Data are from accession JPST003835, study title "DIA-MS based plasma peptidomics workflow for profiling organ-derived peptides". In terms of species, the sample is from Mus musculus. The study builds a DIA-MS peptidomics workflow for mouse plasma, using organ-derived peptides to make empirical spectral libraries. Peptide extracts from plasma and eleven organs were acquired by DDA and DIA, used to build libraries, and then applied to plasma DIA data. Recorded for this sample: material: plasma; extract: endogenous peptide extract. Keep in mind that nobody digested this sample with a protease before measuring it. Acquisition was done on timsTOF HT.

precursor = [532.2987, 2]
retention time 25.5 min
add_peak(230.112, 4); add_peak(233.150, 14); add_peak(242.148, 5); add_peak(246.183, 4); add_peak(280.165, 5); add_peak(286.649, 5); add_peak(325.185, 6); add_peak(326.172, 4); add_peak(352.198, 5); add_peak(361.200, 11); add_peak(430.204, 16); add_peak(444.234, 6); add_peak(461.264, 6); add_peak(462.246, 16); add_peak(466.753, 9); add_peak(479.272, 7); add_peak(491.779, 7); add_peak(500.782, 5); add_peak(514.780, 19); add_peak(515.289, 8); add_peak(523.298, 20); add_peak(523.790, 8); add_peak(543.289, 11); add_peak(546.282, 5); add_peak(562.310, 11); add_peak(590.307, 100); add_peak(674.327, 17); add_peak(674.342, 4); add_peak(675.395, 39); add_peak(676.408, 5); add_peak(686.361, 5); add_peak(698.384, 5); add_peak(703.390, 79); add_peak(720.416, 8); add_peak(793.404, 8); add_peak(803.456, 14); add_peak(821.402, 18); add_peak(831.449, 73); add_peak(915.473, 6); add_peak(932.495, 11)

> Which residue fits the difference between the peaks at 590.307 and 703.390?
Peak-to-peak difference 113.083; matches leucine or isoleucine (L/I), residue mass 113.084.

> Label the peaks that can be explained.
230.112 int. TQ
233.150 y2
286.649 b5-H2O++
352.198 b6++
361.200 b3
444.234 b4-H2O
462.246 b4
466.753 b8++
523.298 precursor-H2O++
523.790 precursor-NH3++
562.310 a5
590.307 b5
675.395 a6
686.361 b6-NH3
703.390 b6
803.456 a7
831.449 b7
915.473 b8-NH3
932.495 b8

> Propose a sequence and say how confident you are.
1. RGFTQLQTL (prob. 99%)

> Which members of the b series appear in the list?
b3, b4, b5, b6, b7 and b8.

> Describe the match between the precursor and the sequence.
The calculated m/z comes out at 532.2984, for an error of +0.6 ppm.

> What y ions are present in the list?
y2.